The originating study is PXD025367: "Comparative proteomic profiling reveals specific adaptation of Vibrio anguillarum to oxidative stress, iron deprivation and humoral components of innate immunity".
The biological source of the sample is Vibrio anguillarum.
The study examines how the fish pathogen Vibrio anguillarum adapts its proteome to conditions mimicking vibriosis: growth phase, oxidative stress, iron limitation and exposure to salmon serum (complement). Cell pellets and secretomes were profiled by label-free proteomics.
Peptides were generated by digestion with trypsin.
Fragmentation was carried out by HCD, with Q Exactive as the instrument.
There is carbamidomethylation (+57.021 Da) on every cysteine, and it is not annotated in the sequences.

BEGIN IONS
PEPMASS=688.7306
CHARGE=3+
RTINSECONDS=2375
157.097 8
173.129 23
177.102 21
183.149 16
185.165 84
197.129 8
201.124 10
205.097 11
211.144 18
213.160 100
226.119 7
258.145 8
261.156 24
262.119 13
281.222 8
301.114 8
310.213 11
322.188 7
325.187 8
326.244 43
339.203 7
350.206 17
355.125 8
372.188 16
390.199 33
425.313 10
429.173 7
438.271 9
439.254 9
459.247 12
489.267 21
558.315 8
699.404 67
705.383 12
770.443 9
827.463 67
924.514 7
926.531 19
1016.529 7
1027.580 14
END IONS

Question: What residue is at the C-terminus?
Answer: Residue: lysine (K).

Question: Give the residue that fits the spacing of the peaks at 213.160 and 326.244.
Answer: The interval measures 113.084 and matches leucine or isoleucine (L/I), residue mass 113.084.

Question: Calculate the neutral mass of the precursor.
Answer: Neutral mass = 3 × (m/z − 1.00728) = 2063.170 Da.

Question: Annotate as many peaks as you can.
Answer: y_3 +GGK at 261.156 | y_4 +E at 390.199 | y_5 +V at 489.267 | y_7 +PL at 699.404 | y_7 2+ at 350.206 | y_8 +A at 770.443 | y_9 +G at 827.463 | y_10 +V at 926.531 | y_11 +T at 1027.580 | b_2 +VL at 213.160 | b_3 +L at 326.244 | b_4 +V at 425.313 | b_9 at 924.514 | y_4-H2O at 372.188 | a_2 at 185.165 | internal VG at 157.097 | internal TV-CO at 173.129 | internal PL-CO at 183.149 | internal TV at 201.124 | internal PL at 211.144 | internal GAP at 226.119 | internal TVG at 258.145 | internal NGE at 301.114 | internal PLV at 310.213 | internal VGAP at 325.187 | internal GAPL at 339.203 | internal NGEQ at 429.173 | internal PLVE at 439.254

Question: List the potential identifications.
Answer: VLLVANGEQITVGAPLVEGGK (prob. 99%)